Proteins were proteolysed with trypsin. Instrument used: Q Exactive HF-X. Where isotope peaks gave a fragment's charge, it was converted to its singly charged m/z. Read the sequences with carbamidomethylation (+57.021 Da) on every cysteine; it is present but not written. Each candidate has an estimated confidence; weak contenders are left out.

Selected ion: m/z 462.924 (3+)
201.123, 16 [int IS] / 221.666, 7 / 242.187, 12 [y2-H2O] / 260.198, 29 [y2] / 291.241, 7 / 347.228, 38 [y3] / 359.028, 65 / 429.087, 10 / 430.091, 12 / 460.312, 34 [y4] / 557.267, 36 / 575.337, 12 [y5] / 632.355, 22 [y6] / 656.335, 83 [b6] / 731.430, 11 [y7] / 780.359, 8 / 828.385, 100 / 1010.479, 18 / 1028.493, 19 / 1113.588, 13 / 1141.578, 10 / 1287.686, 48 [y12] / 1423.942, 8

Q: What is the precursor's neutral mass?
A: Using (m/z − 1.00728) × 3, the mass is 1385.750 Da.

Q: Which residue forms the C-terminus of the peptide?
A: It is lysine (K).

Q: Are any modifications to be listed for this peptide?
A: Modifications to report: none.

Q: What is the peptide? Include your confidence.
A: VGDRLDVGDISLK
Posterior probability: 0.99
Close rivals: n/a